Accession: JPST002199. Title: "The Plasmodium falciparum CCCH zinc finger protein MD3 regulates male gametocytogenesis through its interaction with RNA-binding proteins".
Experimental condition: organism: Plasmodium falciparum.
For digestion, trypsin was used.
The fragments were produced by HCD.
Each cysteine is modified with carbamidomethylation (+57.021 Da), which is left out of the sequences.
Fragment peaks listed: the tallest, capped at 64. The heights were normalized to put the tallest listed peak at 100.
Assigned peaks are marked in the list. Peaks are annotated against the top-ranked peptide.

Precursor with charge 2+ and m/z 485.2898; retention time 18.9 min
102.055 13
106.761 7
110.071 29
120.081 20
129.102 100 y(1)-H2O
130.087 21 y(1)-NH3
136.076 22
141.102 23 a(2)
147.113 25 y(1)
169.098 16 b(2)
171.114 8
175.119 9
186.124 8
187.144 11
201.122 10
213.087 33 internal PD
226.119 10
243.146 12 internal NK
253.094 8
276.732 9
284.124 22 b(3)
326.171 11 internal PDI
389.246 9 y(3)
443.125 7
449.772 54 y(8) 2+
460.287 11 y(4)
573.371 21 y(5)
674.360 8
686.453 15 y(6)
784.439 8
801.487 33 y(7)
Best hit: APDILANKK, very strong, 99%
Modified residues: none | Chemical formula: C43H76N12O13 | Matched intensity: 69% | Backbone bonds with an ion: 7 of 8 | Order taken from the database: N7-K8